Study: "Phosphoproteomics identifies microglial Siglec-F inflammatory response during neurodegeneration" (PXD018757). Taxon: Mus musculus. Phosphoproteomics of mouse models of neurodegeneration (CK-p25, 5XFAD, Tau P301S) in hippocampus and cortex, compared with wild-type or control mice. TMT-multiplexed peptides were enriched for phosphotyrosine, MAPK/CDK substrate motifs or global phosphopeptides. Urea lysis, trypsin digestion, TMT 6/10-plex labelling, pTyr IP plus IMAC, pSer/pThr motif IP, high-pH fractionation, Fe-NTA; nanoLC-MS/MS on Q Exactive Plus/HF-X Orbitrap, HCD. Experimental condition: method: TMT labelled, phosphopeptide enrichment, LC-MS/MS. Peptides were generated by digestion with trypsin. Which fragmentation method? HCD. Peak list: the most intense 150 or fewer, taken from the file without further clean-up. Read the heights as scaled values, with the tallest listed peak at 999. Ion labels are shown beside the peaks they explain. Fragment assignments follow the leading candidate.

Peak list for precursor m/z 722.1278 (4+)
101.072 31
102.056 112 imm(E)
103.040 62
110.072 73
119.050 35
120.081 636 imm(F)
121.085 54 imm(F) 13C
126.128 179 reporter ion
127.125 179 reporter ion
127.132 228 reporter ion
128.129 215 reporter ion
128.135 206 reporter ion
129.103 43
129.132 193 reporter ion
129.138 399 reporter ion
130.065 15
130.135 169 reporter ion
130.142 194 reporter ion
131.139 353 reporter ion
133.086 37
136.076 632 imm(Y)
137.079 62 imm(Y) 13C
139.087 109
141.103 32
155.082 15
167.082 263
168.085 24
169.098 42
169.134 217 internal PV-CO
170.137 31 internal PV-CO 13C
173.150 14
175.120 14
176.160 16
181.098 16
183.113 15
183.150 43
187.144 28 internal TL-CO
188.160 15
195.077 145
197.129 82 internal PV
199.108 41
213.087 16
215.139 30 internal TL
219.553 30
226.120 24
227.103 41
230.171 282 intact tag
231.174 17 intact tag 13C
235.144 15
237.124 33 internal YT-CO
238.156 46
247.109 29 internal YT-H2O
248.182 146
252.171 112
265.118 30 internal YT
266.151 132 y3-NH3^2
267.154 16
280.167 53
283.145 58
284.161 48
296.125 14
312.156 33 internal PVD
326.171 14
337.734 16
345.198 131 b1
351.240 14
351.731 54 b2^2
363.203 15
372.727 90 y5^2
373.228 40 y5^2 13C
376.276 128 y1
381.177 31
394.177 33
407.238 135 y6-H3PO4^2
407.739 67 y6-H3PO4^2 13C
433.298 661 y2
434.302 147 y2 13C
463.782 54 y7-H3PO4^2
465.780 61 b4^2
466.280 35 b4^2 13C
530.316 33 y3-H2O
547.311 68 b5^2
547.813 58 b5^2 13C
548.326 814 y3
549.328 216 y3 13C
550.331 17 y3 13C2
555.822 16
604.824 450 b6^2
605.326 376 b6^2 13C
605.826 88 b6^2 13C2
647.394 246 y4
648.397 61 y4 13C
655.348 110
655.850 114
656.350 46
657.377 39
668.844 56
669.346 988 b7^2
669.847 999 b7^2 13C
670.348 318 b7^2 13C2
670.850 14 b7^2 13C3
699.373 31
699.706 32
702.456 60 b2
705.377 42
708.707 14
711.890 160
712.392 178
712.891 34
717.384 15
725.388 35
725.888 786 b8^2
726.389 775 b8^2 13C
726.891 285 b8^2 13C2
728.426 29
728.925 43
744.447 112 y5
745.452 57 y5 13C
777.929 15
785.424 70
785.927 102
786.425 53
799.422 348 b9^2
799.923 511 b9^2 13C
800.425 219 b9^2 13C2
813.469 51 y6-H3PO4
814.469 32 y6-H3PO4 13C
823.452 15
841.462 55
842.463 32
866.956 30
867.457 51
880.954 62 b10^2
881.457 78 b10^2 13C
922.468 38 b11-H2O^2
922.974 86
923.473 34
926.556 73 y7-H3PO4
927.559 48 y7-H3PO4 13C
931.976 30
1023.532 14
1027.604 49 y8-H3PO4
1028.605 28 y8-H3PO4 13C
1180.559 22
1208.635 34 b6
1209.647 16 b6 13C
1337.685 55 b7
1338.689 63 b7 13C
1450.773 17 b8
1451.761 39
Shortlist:
1) [+229.1629]-DK[+229.1629]PMYDEIFYTLS[+79.9663]PVDGK[+229.1629] | 0.99
Chemical formula: C121[13C]12H205N23[15N]3O40PS
Calculated mass: 2884.4578 Da
Bond coverage: 14 of 17
Taxon: Mus musculus
Residues whose order the peaks leave open: P3-M4, T11-S13